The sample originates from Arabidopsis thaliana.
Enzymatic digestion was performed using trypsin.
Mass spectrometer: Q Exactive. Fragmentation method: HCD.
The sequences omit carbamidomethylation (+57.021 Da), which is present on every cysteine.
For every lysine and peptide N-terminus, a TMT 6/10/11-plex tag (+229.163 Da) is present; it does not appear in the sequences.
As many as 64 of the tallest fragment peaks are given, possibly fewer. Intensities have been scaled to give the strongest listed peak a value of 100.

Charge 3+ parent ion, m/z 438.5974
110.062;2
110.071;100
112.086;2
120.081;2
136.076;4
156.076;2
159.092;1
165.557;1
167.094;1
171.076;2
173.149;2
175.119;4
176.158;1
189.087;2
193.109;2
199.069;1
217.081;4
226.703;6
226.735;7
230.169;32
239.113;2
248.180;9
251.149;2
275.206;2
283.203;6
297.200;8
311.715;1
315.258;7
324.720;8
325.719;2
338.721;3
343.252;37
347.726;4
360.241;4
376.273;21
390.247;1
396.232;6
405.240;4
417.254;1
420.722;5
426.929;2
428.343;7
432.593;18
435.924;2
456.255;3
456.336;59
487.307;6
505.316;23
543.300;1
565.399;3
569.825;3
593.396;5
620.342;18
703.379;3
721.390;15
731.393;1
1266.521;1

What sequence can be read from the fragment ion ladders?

A neutral mass of 1312.770 Da follows from the precursor at m/z 438.5974 with charge 3+.

The y series goes from the C-terminus, and its starting value is water plus a proton (19.018):
y1 376.273: +357.255 = K(+229.16)
y2 505.316: +129.043 = E
y3 620.342: +115.026 = D
y4 721.390: +101.048 = T
From the final y ion to the whole peptide (MH+): 592.39 = an unassigned stretch

Stepping through the b ions from the N-terminus, beginning from a proton (1.007):
b1 343.252: +342.245 = L/I with the terminal +229.16
b2 456.336: +113.084 = L/I
b3 593.396: +137.060 = H

The peptide comes out as LLHTDEK, calculated mass 1312.776 Da. The masses do not tell L from I, so that choice is not read from the ladders.

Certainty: 99%
Ion assignments:
110.071 immonium H
189.087 int(TD-CO)
199.069 int(TD-H2O)
217.081 int(TD)
230.169 intact tag
239.113 int(HT)
251.149 int(LH)
297.200 b3++
315.258 a1
338.721 b4-H2O++
343.252 b1
347.726 b4++
376.273 y1
396.232 b5-H2O++
405.240 b5++
420.722 y5-H2O++
428.343 a2
432.593 parent-H2O+++
456.336 b2
487.307 y2-H2O
505.316 y2
565.399 a3
593.396 b3
620.342 y3
703.379 y4-H2O
721.390 y4